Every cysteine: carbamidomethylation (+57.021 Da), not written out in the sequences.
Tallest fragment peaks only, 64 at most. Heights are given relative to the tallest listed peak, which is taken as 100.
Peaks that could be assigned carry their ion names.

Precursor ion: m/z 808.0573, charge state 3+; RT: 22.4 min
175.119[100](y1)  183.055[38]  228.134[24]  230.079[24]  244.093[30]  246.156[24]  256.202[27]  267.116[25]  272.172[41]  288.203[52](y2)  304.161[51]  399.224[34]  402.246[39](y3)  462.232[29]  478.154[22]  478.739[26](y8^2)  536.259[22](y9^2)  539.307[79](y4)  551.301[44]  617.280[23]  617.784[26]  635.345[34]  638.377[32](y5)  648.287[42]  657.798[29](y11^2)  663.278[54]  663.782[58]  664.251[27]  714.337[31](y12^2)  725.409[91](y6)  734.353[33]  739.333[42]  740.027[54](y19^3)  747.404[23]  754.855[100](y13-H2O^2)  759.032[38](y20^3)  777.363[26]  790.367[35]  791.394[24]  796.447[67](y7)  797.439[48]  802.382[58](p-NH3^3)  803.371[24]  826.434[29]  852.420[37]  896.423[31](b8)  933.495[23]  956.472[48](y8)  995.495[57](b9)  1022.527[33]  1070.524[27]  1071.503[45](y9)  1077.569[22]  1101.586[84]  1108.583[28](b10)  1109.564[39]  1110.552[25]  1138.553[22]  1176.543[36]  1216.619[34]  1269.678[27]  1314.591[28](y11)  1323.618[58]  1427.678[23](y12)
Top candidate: FGPDTQHLVLNEN(deam)CASVHNLR
Certainty: 0.98
Other contenders: none close
Modified residues: deamidation on N13
Molecular formula: C103H160N32O34S
Mass error: +0.2 ppm
Bond coverage: 14 of 20
Protein's organism: Homo sapiens

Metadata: The sample was prepared from Homo sapiens. Sample conditions: run type: fraction series; strain: Jurkat; material: cell lysate; extract: ubiquitinated peptides (COFRADIC enrichment); method: Q Exactive. Protease: trypsin. Fragmentation used: HCD.